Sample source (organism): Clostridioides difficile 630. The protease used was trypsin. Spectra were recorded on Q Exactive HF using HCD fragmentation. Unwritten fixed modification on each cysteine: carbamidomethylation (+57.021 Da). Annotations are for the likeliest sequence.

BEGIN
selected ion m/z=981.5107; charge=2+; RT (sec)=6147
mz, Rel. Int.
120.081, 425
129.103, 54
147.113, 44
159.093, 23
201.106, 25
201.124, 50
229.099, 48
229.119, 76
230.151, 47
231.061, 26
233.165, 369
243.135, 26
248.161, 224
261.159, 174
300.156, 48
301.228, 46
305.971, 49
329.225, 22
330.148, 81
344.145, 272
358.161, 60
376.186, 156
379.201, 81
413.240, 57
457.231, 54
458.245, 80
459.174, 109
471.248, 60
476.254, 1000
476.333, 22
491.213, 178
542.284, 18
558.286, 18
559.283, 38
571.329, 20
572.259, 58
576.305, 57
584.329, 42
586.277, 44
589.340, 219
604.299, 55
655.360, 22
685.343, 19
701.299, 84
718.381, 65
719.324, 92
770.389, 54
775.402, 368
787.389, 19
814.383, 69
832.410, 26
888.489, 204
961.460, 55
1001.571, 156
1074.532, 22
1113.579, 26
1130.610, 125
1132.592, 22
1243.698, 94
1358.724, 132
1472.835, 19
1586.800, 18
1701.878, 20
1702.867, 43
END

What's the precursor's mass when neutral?
1961.007 Da, obtained as 2 × (m/z − 1.00728).

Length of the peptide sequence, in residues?
17 residues long.

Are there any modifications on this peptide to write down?
No, nothing to report.

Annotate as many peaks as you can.
147.113 is y1+ +K; 248.161 is y2+ +T; 379.201 is y3+ +M; 476.254 is y4+ +P; 589.340 is y5+ +L; 718.381 is y6+ +E; 775.402 is y7+ +G; 888.489 is y8+ +L; 1001.571 is y9+ +L; 1130.610 is y10+ +E; 1243.698 is y11+ +L; 1358.724 is y12+ +D; 1701.878 is y15+ +DDL; 261.159 is b2+ +FL; 376.186 is b3+ +D; 491.213 is b4+ +D; 604.299 is b5+ +L; 719.324 is b6+ +D; 832.410 is b7+ +L; 961.460 is b8+ +E; 1074.532 is b9+ +L; 129.103 is y1-H2O+; 230.151 is y2-H2O+; 458.245 is y4-H2O+; 571.329 is y5-H2O+; 1113.579 is y10-NH3+; 233.165 is a2+; 576.305 is a5+; 201.106 is internal PM-CO; 201.124 is internal LD-CO; 229.099 is internal PM; 229.119 is internal LD; 231.061 is internal DD; 243.135 is internal LE; 300.156 is internal LGE; 330.148 is internal PMT; 344.145 is internal LDD; 358.161 is internal DLE; 413.240 is internal ELLG; 457.231 is internal LDDL; 459.174 is internal DDLD; 471.248 is internal LDLE; 120.081 is imm(F)

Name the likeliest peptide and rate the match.
FLDDLDLELLGELPMTK (confident, 99%)

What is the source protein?
Iron-sulfur cluster carrier protein (CD630_17300, Q186T9), residues 225 to 241.

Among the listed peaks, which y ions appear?
y1, y2, y3, y4, y5, y6, y7, y8, y9, y10, y11, y12 and y15.

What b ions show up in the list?
b2, b3, b4, b5, b6, b7, b8 and b9.